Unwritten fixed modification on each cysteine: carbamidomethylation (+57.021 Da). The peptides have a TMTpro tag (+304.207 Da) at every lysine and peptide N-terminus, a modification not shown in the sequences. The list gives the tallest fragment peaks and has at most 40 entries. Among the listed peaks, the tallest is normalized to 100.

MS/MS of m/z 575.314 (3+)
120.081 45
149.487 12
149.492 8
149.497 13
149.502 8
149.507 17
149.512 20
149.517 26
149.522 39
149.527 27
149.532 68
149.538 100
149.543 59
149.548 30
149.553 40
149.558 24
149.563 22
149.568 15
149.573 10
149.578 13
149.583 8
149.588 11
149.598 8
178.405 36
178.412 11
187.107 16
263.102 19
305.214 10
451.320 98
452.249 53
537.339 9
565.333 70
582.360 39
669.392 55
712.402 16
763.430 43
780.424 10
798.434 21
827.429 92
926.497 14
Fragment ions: y1 = 451.320, y2 = 582.360, y3 = 669.392, y4 = 798.434, b1 = 452.249, b2 = 565.333, b3 = 712.402, b4 = 827.429, b5 = 926.497, y4-H2O = 780.424, b4-CH4SO = 763.430, a2 = 537.339, internal-FD = 263.102, imm F = 120.081, whole tag = 305.214
Sequences that fit:
1. M(ox)IFDVESMK	almost certain
Modified residues: oxidation on M1
Formula: C64[13C]14H128N12[15N]4O22S2
Theoretical neutral mass: 1722.9182 Da
Matched intensity: 48%
Bonds covered: 8 of 8
Protein match: Poly [ADP-ribose] polymerase 1 (PARP1, P09874)
Neutral mass: 1722.920 Da
Residues the ladder does not order: none

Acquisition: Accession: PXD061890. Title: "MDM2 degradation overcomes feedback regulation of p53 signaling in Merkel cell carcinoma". The sample was prepared from Homo sapiens. Digest: trypsin. MS/MS on Orbitrap Fusion Lumos, fragmentation by HCD.